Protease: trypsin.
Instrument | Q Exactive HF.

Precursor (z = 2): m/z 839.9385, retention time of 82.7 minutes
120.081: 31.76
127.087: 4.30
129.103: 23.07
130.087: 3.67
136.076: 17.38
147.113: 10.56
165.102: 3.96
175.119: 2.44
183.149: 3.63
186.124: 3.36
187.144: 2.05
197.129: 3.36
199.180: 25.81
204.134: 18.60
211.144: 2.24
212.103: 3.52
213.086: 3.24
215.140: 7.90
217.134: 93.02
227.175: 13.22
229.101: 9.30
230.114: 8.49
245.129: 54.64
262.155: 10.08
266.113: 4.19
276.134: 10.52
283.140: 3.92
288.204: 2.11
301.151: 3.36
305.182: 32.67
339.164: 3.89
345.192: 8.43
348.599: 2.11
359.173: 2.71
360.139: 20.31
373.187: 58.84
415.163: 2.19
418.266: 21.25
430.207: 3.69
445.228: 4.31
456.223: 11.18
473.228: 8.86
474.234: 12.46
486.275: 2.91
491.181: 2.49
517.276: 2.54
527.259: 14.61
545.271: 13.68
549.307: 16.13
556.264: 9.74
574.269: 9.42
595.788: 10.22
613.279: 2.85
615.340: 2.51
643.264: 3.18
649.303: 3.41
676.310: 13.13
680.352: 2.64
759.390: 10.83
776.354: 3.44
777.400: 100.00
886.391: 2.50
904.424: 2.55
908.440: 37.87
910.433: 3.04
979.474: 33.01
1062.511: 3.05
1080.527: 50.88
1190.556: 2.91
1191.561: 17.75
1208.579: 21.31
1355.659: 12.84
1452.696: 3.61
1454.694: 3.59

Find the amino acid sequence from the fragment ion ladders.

The precursor ion at m/z 839.9385 carries charge 2+, so its neutral mass is 1677.862 Da.

We read the y series from the C-terminus, starting from water plus a proton (19.018):
y1 147.113: +128.095 = K
y2 204.134: +57.021 = G
y3 305.182: +101.048 = T
y4 418.266: +113.084 = L/I
y5 549.307: +131.041 = M
y6 680.352: +131.045 = M
y7 777.400: +97.048 = P
y8 908.440: +131.040 = M
y9 979.474: +71.034 = A
y10 1080.527: +101.053 = T
y11 1208.579: +128.052 = Q
y12 1355.659: +147.080 = F
y13 1452.696: +97.037 = P
From the final y ion to the full peptide (MH+): 226.17 = a mass that would fit L/I + L/I

These steps get as far as [226.17]PFQTAMPMMLTGK, leaving the gaps open. L is written for L/I.

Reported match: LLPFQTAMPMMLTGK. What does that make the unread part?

LL accounts for the 226.17 gap (calc. 226.168).
Its calculated mass is 1677.866 Da, and the precursor gives 1677.862.

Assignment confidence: 0.99
Annotated peaks: y7 at 777.400; int(PF-CO) at 217.134; int(PFQ) at 373.187; int(PF) at 245.129; y10 at 1080.527; y8 at 908.440; y9 at 979.474; y3 at 305.182; Imm-F at 120.081; a2 at 199.180; y1-H2O at 129.103; y11 at 1208.579; y4 at 418.266; int(MPM) at 360.139; y2 at 204.134; y11-NH3 at 1191.561; y5 at 549.307; int(PFQTA) at 545.271; b2 at 227.175; int(PFQTAM) at 676.310; y12 at 1355.659; int(PFQT) at 474.234; y7-H2O at 759.390; y1 at 147.113; int(FQ) at 276.134; y11-H2O^2+ at 595.788; int(PMMLT) at 574.269; int(MP) at 229.101; int(PMML) at 473.228; int(QT) at 230.114; int(LT) at 215.140; int(QTA-H2O) at 283.140; y1-NH3 at 130.087; int(LP-CO) at 183.149; y13 at 1452.696; int(QT-H2O) at 212.103; int(QTA) at 301.151; y2-H2O at 186.124; int(LT-H2O) at 197.129; y10-H2O at 1062.511; int(LPFQ) at 486.275; y6 at 680.352; int(MPMM) at 491.181; int(LP) at 211.144; int(LT-CO) at 187.144